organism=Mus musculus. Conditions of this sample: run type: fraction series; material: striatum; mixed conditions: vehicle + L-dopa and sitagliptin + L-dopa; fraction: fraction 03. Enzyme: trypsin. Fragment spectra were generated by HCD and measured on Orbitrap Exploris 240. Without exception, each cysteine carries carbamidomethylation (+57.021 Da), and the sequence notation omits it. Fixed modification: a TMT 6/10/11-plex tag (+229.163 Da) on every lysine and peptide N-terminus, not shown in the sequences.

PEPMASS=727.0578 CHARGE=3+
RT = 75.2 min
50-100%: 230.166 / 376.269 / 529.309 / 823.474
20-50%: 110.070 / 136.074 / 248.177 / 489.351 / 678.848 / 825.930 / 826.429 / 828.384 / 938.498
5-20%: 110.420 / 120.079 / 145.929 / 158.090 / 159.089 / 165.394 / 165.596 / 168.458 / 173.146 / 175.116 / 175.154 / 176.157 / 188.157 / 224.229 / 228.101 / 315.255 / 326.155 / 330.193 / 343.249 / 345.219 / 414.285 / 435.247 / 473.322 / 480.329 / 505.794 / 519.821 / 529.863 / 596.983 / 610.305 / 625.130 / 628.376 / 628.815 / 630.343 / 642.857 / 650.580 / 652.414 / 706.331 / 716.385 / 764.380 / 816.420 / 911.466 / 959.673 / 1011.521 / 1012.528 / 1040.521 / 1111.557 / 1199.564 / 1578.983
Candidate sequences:
1. IADWREGALN[Deamidated]GNYLK, 0.99
Mods: deamidation on N10
Chemical formula: C93[13C]8H157N23[15N]2O28
Theoretical neutral mass: 2178.1839 Da
Precursor mass error: -14.8 ppm
Bond coverage: 8 of 14
Protein: Formin-binding protein 4 (Fnbp4, Q6ZQ03)
Measured neutral mass: 2178.152 Da
Residues whose order the peaks leave open: W4-L9, G11-N12
Marked peaks: 136.074 -> imm Y | 159.089 -> imm W | 230.166 -> tag ion | 315.255 -> a1 | 343.249 -> b1 | 376.269 -> y1 | 414.285 -> b2 | 489.351 -> y2 | 529.309 -> b3 | 652.414 -> y3 | 678.848 -> b10(2+) | 764.380 -> b12(2+) | 823.474 -> y5 | 825.930 -> y12(2+) | 826.429 -> y12(2+)+i | 938.498 -> y6 | 1040.521 -> b7-NH3 | 1111.557 -> b8-NH3